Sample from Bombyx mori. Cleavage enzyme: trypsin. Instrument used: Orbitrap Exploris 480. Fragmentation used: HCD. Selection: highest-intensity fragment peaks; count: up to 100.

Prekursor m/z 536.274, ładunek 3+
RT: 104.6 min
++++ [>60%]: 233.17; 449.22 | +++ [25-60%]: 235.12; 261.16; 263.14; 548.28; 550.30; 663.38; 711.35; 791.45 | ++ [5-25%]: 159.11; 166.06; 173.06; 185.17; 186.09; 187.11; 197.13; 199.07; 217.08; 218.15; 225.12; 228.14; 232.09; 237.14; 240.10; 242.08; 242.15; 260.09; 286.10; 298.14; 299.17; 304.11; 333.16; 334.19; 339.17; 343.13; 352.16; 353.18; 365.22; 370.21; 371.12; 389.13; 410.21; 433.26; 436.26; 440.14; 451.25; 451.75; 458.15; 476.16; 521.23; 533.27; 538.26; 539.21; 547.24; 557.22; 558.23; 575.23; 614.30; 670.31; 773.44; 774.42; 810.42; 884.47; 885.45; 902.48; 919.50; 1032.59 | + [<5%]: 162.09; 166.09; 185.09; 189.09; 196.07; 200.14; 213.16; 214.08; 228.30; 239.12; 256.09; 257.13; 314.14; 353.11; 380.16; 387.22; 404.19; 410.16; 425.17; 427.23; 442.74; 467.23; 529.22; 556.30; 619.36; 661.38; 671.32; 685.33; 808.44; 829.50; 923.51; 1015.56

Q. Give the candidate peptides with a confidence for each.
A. DGSESVLQQLNAFAK
Confidence in the match: 0.99

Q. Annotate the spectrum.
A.
173.06 → b2
200.14 → y2-18
218.15 → y2
232.09 → a3
242.08 → b3-18
260.09 → b3
286.10 → internal-SES-18
299.17 → internal-LNA
304.11 → internal-SES
333.16 → internal-NAF
365.22 → y3
370.21 → internal-LQQ
371.12 → b4-18
389.13 → b4
404.19 → internal-NAFA
427.23 → internal-QLNA
436.26 → y4
451.75 → y8-17(2+)
458.15 → b5-18
476.16 → b5
533.27 → y5-17
547.24 → a6
550.30 → y5
575.23 → b6
663.38 → y6
670.31 → b7-18
774.42 → y7-17
791.45 → y7
902.48 → y8-17
919.50 → y8
1015.56 → y9-17
1032.59 → y9

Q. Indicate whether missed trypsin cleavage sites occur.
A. No missed sites.

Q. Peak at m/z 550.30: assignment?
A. m/z 550.30 is identified as y5, representing the last 5 residues (NAFAK), charge 1+.

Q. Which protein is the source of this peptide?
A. Apolipophorin-III (692632, A0A8R2R2W4), residues 151 to 165; the same sequence is also encoded elsewhere (other genes: 1).